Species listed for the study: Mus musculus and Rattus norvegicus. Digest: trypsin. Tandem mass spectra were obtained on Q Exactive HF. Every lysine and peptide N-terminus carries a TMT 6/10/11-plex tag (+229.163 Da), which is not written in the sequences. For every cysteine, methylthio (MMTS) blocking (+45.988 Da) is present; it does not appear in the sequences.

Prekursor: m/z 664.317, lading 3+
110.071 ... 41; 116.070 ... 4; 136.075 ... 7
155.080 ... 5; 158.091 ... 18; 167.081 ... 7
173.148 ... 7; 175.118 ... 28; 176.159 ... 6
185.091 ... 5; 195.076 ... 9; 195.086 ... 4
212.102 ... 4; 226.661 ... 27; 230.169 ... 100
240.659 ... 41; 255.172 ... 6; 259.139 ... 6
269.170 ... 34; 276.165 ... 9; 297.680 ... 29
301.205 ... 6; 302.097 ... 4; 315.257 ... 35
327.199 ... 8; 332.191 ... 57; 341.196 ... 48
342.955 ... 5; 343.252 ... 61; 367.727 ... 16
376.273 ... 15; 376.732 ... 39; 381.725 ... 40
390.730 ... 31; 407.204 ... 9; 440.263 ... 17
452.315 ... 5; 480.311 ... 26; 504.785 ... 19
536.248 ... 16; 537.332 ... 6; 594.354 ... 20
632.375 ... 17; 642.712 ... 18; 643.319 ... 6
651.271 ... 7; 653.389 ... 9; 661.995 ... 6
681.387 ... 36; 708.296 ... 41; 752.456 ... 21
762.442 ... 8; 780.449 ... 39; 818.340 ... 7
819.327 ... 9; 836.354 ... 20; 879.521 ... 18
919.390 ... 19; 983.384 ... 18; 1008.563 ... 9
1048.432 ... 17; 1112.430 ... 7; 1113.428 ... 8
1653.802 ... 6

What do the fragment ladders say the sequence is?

The 3+ precursor at m/z 664.317 corresponds to a neutral mass of 1989.929 Da.

Take water plus a proton (19.018) as the start and read the y series from the C-terminus:
y1 175.118: +156.100 = R
y2 276.165: +101.047 = T
y3 407.204: +131.039 = M
y4 536.248: +129.044 = E
y5 651.271: +115.023 = D
y6 708.296: +57.025 = G
y7 836.354: +128.058 = Q
y8 983.384: +147.030 = M(+15.99)
y9 1112.430: +129.046 = E
Spacing between the final y ion and MH+: 878.51 = residues not identified by this step

b series from the N-terminal end, starting value H+ (1.007):
b1 343.252: +342.245 = L/I with the terminal +229.16
b2 480.311: +137.059 = H
b3 537.332: +57.021 = G
b4 594.354: +57.022 = G
b5 681.387: +87.033 = S
b6 780.449: +99.062 = V
b7 879.521: +99.072 = V
b8 1008.563: +129.042 = E

The spectrum is assigned to IHGGSVVEM(+15.99)QGDEMTR, calculated mass 1989.945 Da. Caveat: nothing in these steps tells L from I.

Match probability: 99%
Fragment ions: imm H = 110.07, y1-NH3 = 158.09, y1 = 175.12, int. HG = 195.09, cleaved tag = 230.17, b2^2 = 240.66, y2-NH3 = 259.14, b3^2 = 269.17, y2 = 276.17, b4^2 = 297.68, int. GDE = 302.10, a1 = 315.26, b5-H2O^2 = 332.19, b5^2 = 341.20, b1 = 343.25, b6-H2O^2 = 381.73, b6^2 = 390.73, y3 = 407.20, b7^2 = 440.26, a2 = 452.32, b2 = 480.31, b8^2 = 504.79, y4 = 536.25, b3 = 537.33, b4 = 594.35, y5 = 651.27, a5 = 653.39, b5 = 681.39, y6 = 708.30, a6 = 752.46, b6-H2O = 762.44, b6 = 780.45, y7-H2O = 818.34, y7-NH3 = 819.33, y7 = 836.35, b7 = 879.52, y8-CH4SO = 919.39, y8 = 983.38, b8 = 1008.56, y9-CH4SO = 1048.43, y9 = 1112.43, y9 isotope = 1113.43